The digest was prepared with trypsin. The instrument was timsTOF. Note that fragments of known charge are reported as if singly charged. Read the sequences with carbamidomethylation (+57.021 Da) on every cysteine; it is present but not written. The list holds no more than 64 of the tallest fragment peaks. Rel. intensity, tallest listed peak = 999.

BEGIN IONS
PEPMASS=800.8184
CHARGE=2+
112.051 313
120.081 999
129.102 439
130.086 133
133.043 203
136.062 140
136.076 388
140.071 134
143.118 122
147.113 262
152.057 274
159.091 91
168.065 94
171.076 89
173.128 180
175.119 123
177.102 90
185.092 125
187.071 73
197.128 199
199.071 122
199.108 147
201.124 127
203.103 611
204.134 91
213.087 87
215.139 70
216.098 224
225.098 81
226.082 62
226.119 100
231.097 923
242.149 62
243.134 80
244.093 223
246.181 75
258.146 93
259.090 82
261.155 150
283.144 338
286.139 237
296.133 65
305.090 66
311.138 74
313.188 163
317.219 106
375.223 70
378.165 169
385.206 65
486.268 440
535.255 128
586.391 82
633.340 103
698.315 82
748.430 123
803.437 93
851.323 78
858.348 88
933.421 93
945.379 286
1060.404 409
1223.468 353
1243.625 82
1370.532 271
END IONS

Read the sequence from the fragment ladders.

The neutral mass is 1599.622 Da for the 2+ precursor at m/z 800.8184.

Series: y; read from: C-terminus; start: water plus a proton (19.018):
y1 147.113: +128.095 = K
y3 375.223: +228.110 = a gap that fits D + L/I, or E + V, or M + P (order open)
y4 535.255: +160.032 = C(+57.02)
y5 698.315: +163.060 = Y
y6 858.348: +160.033 = C(+57.02)
y7 945.379: +87.031 = S
y8 1060.404: +115.025 = D
y9 1223.468: +163.064 = Y
y10 1370.532: +147.064 = F
The whole peptide (MH+) lies 230.10 above the last y ion, matching a gap that fits E + T, or M + V (order open)

The b ions, taken from the N-terminus, build up from a proton (1.007):
b2 231.097: +230.090 = a gap that fits E + T, or M + V (order open)
b3 378.165: +147.068 = F

Result: [gap 230.090]FYDSCYC[gap 228.110]K, incomplete where a mass is shown.

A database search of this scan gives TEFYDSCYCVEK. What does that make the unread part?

The gap of 230.090 is TE, calculated 230.090.
The gap of 228.110 is VE, calculated 228.111.
Its calculated mass is 1599.622 Da, and the precursor gives 1599.622.

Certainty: 99%
Ions assigned: [(147.113, "y1"), (375.223, "y3"), (535.255, "y4"), (698.315, "y5"), (858.348, "y6"), (945.379, "y7"), (1060.404, "y8"), (1223.468, "y9"), (1370.532, "y10"), (231.097, "b2"), (378.165, "b3"), (129.102, "y1-H2O"), (130.086, "y1-NH3"), (258.146, "y2-H2O"), (213.087, "b2-H2O"), (203.103, "a2"), (283.144, "int. FY-CO"), (311.138, "int. FY"), (120.081, "immonium F"), (133.043, "immonium C(cam)"), (136.076, "immonium Y")]